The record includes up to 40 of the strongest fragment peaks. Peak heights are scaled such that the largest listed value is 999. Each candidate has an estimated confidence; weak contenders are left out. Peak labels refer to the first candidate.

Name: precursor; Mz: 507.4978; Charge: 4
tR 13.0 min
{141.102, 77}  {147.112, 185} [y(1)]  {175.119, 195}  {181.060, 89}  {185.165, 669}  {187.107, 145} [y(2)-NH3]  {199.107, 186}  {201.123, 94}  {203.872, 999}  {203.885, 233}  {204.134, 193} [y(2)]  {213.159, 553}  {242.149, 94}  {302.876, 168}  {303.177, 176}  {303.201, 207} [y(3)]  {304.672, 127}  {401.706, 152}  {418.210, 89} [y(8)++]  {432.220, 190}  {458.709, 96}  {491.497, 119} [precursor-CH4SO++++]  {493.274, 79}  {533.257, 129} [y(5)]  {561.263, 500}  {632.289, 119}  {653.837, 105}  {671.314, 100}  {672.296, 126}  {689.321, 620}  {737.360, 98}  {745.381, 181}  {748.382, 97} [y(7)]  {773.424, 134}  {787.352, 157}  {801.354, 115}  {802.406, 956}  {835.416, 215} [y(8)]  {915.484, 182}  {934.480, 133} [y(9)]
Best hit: M[Oxidation]LKAEM[Oxidation]EDLVSSKDDVGK
Chance of being right: 90%
Next best: none
Modifications: oxidation on M1 and oxidation on M6
Calculated mass: 2025.9599 Da
Precursor mass error: +1.1 ppm
Backbone bonds with an ion: 7 of 17
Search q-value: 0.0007
From protein: Myosin-11 (Myh11, O08638)
Residues: 1508-1525
Species: Mus musculus
Observed mass: 2025.962 Da
Stretches of unproven order: M1-L9, S12-K13

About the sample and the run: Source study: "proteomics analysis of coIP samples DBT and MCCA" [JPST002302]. The sample analysed here came from Mus musculus. Heart lysates in RIPA buffer immunoprecipitated with anti-DBT, anti-MCCA or IgG on protein G beads; tryptic peptides analysed label-free by nanoLC C18 on Q Exactive HF, positive ESI, data-dependent acquisition. The sample: treatment: IgG control pull-down. The peptides result from digestion with trypsin. The fragments were produced by HCD.